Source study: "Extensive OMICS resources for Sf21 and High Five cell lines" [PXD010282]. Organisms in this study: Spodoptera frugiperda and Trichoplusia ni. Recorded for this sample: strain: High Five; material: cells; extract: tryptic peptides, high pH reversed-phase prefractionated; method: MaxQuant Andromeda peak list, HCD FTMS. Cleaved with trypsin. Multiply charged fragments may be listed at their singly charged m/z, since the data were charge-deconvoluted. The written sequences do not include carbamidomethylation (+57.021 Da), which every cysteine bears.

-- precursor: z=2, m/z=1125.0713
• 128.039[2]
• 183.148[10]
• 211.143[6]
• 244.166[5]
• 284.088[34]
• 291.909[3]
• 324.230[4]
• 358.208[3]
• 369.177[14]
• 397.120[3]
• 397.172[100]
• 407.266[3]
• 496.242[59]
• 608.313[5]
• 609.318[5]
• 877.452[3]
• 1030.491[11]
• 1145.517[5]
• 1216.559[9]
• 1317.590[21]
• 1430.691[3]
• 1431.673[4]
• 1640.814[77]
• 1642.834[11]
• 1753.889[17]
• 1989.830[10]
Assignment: DN[Ammonia-loss]ALVLPILTADSTAYSYNPK - 70%
Precursor neutral mass: 2248.128 Da
Peak labels:
* 183.148 = int. LP-CO
* 211.143 = int. LP
* 244.166 = y2
* 284.088 = b3
* 324.230 = int. LPI
* 358.208 = y3
* 369.177 = a4
* 397.172 = b4
* 496.242 = b5
* 608.313 = y5
* 609.318 = b6
* 877.452 = y16^2
* 1030.491 = y9
* 1145.517 = y10
* 1216.559 = y11
* 1317.590 = y12
* 1430.691 = y13
* 1640.814 = y15
* 1753.889 = y16